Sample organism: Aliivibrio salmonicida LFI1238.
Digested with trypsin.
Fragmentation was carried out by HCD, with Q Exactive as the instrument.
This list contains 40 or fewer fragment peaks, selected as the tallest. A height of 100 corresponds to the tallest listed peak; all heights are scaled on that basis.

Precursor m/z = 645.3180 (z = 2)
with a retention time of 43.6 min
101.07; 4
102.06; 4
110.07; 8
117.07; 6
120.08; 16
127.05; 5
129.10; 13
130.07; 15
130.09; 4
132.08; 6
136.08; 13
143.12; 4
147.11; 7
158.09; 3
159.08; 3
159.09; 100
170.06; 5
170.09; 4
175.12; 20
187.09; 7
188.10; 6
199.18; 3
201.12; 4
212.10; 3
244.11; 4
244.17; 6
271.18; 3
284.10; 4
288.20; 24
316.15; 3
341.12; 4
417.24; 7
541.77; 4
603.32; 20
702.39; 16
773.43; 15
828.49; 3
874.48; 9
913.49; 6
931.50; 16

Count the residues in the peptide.
11 residues in total.

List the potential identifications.
GDWGTAVWEIR, probability 99%

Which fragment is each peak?
- 102.06: immonium E
- 158.09: y1-NH3
- 159.08: internal-GT
- 159.09: immonium W
- 175.12: y1
- 244.11: internal-WG
- 271.18: y2-NH3
- 288.20: y2
- 341.12: b3-H2O
- 417.24: y3
- 603.32: y4
- 702.39: y5
- 773.43: y6
- 874.48: y7
- 913.49: y8-H2O
- 931.50: y8

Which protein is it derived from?
Outer membrane protein (VSAL_I0208, B6EPJ0), residues 15 to 25.